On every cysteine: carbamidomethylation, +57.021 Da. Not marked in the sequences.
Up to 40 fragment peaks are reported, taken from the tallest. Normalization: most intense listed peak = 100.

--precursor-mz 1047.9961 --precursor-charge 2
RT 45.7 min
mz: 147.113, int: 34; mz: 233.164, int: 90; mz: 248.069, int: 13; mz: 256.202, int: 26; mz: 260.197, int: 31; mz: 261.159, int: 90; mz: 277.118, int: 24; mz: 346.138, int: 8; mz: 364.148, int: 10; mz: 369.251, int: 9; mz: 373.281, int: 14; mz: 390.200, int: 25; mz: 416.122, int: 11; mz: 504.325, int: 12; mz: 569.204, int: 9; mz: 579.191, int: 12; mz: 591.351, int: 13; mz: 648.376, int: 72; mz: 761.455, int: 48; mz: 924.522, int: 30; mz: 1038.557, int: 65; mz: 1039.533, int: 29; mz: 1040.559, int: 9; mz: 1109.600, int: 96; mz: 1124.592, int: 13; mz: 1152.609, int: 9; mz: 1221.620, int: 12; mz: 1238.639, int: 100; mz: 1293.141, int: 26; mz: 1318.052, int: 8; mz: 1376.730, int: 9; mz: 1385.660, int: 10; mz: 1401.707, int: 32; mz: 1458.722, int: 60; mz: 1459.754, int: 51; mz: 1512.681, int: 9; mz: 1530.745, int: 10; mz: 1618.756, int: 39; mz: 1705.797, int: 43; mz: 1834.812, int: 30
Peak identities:
m/z 147.113: y1 +K
m/z 260.197: y2 +I
m/z 373.281: y3 +L
m/z 504.325: y4 +M
m/z 591.351: y5 +S
m/z 648.376: y6 +G
m/z 761.455: y7 +L
m/z 924.522: y8 +Y
m/z 1038.557: y9 +N
m/z 1109.600: y10 +A
m/z 1238.639: y11 +E
m/z 1401.707: y12 +Y
m/z 1458.722: y13 +G
m/z 1618.756: y14 +C
m/z 1705.797: y15 +S
m/z 1834.812: y16 +E
m/z 261.159: b2 +IF
m/z 390.200: b3 +E
m/z 1221.620: y11-NH3
m/z 233.164: a2
m/z 248.069: int. SC
m/z 277.118: int. FE
m/z 346.138: int. FES-H2O
m/z 364.148: int. FES
Candidate: IFESCGYEANYLGSMLIK, 99%
Error: -1.2 ppm
Explained intensity: 80%
Backbone bonds with an ion: 16 of 17
Source protein: Ankyrin repeat and SAM domain-containing protein 1A (ANKS1A, Q92625)

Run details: The sample derives from Homo sapiens. The sample: run type: fraction series; strain: Hep3B; material: cells; health: hepatocellular carcinoma; method: Q Exactive, data-dependent LC-MS/MS; fraction: fraction 14. MS/MS fragmentation: HCD.